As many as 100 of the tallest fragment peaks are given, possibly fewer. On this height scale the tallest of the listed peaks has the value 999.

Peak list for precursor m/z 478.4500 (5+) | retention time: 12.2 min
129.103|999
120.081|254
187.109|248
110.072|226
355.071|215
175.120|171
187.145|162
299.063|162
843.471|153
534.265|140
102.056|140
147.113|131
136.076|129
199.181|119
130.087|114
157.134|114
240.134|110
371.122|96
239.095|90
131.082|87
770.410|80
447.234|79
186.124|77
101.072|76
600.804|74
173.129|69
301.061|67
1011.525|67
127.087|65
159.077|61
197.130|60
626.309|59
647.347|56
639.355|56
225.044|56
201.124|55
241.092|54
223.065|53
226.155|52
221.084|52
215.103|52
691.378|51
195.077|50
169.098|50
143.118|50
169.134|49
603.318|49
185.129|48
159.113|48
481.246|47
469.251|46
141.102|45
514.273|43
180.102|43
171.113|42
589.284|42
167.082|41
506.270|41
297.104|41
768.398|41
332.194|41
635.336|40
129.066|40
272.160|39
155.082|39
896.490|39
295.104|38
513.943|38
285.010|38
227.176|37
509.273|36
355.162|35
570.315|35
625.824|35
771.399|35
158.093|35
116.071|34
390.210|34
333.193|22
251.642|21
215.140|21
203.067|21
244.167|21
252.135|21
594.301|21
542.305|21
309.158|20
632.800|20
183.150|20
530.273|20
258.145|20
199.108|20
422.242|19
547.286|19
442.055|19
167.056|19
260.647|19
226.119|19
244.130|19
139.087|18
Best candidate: GKFNTSDVSAIEKN(deam)KEGLHNAK (prob. 99%)
Theoretical neutral mass: 2387.2081 Da
Precursor neutral mass: 2387.214 Da
Stretches of unproven order: G1-K2, T5-V8, S9-A10, I11-E12, G17-L18, N20-A21
Fragment annotation: 102.056 = immonium E; 110.072 = immonium H; 120.081 = immonium F; 129.103 = y1-H2O; 130.087 = y1-NH3; 147.113 = y1; 158.093 = b3-H2O²⁺; 169.098 = b2-NH3; 186.124 = b2; 201.124 = y2-NH3; 240.134 = internal VSA-H2O; 258.145 = internal VSA; 272.160 = internal SAI; 309.158 = b6-H2O²⁺; 332.194 = y3; 333.193 = b3; 447.234 = b4; 469.251 = y4; 506.270 = y9²⁺; 513.943 = y14³⁺; 514.273 = y14³⁺ M+1; 530.273 = b5-H2O; 570.315 = y10²⁺; 625.824 = y11-H2O²⁺; 626.309 = y11-NH3²⁺; 639.355 = y6; 691.378 = y12²⁺; 768.398 = y7; 770.410 = y14²⁺; 896.490 = y8; 1011.525 = y9

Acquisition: Species sampled: Homo sapiens. Nuclear protein extracts of untreated PBMCs, split into four fractions, digested and analysed by LC-MS/MS on a Q Exactive high-resolution mass spectrometer. The sample: material: peripheral blood mononuclear cells; treatment: untreated control; extract: nuclear proteins; method: Q Exactive LC-MS/MS. Proteolysis was carried out with trypsin. Ion dissociation was performed by HCD.